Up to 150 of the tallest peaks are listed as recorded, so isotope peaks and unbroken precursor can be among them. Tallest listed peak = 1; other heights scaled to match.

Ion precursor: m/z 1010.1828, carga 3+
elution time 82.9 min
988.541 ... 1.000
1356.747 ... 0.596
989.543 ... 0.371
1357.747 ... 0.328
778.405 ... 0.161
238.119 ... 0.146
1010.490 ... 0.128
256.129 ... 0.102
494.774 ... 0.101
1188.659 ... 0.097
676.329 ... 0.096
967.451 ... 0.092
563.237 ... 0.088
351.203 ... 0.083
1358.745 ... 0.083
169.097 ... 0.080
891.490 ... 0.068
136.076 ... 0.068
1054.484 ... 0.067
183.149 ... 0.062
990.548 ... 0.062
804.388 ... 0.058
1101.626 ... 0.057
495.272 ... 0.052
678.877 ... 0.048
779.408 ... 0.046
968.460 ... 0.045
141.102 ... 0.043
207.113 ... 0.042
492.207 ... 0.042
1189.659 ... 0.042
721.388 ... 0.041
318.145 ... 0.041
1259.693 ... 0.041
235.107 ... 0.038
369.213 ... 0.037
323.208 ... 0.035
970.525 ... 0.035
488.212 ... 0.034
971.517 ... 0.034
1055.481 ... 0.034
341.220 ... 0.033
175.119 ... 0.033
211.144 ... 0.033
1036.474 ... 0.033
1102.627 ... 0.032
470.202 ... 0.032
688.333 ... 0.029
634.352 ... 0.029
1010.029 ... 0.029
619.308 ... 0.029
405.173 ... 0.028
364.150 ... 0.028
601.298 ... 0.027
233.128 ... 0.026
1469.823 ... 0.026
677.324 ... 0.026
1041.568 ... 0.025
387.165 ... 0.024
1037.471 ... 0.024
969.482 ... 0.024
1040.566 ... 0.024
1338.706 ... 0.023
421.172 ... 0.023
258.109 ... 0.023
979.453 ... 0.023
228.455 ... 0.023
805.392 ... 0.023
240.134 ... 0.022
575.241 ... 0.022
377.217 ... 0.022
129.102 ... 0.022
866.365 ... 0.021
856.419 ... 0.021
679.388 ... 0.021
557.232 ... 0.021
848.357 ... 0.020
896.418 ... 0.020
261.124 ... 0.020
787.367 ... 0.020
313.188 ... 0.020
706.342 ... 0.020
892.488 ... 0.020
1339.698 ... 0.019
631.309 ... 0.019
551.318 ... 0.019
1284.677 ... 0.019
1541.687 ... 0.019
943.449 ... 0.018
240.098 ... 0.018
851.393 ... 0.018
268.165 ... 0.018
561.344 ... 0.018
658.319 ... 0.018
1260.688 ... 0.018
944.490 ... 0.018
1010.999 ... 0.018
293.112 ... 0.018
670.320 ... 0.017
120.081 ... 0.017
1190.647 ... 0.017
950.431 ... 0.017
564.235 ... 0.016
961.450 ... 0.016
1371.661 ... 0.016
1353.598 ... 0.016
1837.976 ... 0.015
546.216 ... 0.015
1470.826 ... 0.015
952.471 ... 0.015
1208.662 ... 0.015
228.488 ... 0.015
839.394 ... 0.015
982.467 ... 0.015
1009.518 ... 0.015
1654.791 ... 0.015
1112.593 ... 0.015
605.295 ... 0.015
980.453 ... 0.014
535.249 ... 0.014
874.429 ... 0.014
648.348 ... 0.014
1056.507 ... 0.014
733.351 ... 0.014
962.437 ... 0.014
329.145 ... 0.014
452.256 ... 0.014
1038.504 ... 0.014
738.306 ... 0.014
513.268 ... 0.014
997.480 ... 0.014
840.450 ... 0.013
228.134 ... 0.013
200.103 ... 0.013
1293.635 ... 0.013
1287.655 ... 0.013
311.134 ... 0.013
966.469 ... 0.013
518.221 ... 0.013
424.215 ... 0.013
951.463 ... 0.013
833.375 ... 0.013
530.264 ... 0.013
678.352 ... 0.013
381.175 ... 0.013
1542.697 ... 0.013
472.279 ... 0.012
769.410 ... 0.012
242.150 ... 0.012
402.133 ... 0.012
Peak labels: y1+ +R = 175.12, y3+ +TT = 377.22, y6+ +ASV = 634.35, y7+ +S = 721.39, y8+ +G = 778.41, y9+ +L = 891.49, y10+ +P = 988.54, y10++ = 494.77, y11+ +L = 1101.63, y11++ = 551.32, y12+ +S = 1188.66, y13+ +A = 1259.69, y14+ +P = 1356.75, y14++ = 678.88, y15+ +L = 1469.82, b2+ +AY = 235.11, b3+ +E = 364.15, b4+ +Q = 492.21, b6+ +AL = 676.33, b7+ +Q = 804.39, b8+ +Y = 967.45, b9+ +S = 1054.48, y10-H2O+ = 970.53, b5-NH3+ = 546.22, b6-H2O+ = 658.32, b7-NH3+ = 787.37, b8-NH3+ = 950.43, b9-H2O+ = 1036.47, b12-H2O+ = 1353.60, b14-H2O+ = 1541.69, a2+ = 207.11, internal-PA-CO = 141.10, internal-PA = 169.10, internal-LP-CO = 183.15, internal-QA = 200.10, internal-LP = 211.14, internal-PY-CO = 233.13, internal-PAS-H2O = 238.12, internal-EQ-H2O = 240.10, internal-LQ = 242.15, internal-PAS = 256.13, internal-EQ = 258.11, internal-PY = 261.12, internal-PLG = 268.17, internal-YE = 293.11, internal-EQA-H2O = 311.13, internal-QAL = 313.19, internal-PYG = 318.15, internal-EQA = 329.15, internal-LPAS = 369.21, internal-YEQ = 421.17, internal-PLGSAS = 513.27, internal-PYGSTL = 619.31, immonium Y = 136.08, y10++ iso1 = 495.27, y8+ iso1 = 779.41, b7+ iso1 = 805.39, y9+ iso1 = 892.49, b8+ iso1 = 968.46, y10+ iso1 = 989.54, y10+ iso2 = 990.55, b9-H2O+ iso1 = 1037.47, b9+ iso1 = 1055.48, y11+ iso1 = 1102.63, y12+ iso1 = 1189.66, y13+ iso1 = 1260.69, y14+ iso1 = 1357.75, y14+ iso2 = 1358.75, y15+ iso1 = 1470.83, b14-H2O+ iso1 = 1542.70
Call: AYEQALQYSPYGSTLPASLPLGSASVTTR
Chance of being right: 99%
PTMs: none
Formula: C135H210N34O45
Calculated mass: 3027.5189 Da
Error: +2.5 ppm
Matched intensity: 75%
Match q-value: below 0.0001
Species: Homo sapiens
Order not shown by the fragments: A1-Y2, A5-L6, P10-T14, A24-V26

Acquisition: The sample under study is from Homo sapiens. The digesting enzyme was trypsin. Tandem mass spectra were obtained on Orbitrap Exploris 480 by means of HCD fragmentation.